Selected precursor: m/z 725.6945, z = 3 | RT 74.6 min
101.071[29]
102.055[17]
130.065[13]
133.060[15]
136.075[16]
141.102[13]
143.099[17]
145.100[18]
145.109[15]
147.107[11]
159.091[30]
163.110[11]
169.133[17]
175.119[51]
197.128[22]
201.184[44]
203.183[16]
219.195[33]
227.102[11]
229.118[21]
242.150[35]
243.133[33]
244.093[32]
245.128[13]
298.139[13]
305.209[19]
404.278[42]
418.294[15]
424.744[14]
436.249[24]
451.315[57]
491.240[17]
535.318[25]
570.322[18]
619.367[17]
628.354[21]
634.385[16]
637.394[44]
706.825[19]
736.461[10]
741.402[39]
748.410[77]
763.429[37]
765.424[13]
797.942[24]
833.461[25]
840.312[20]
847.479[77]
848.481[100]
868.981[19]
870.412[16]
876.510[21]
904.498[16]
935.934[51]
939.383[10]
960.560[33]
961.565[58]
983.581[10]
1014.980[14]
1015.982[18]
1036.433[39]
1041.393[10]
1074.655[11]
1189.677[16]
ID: none found
Neutral mass: 2174.062 Da

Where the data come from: Material from Triticum aestivum was analysed. Flag leaf protein extracted in SDS buffer, chloroform/methanol precipitated, trypsin digested, reduced/alkylated (TCEP/MMTS), iTRAQ 8-plex labelled and pooled; high-pH C18 fractionation into 12 fractions; nanoLC C18 on Q Exactive HF, data-dependent MS/MS. Sample conditions: strain: near-isogenic line pair qDSI.4B.1-8; material: flag leaf; time: 7 days after anthesis; fraction: 8. Digestion enzyme: trypsin. MS instrument: Q Exactive HF.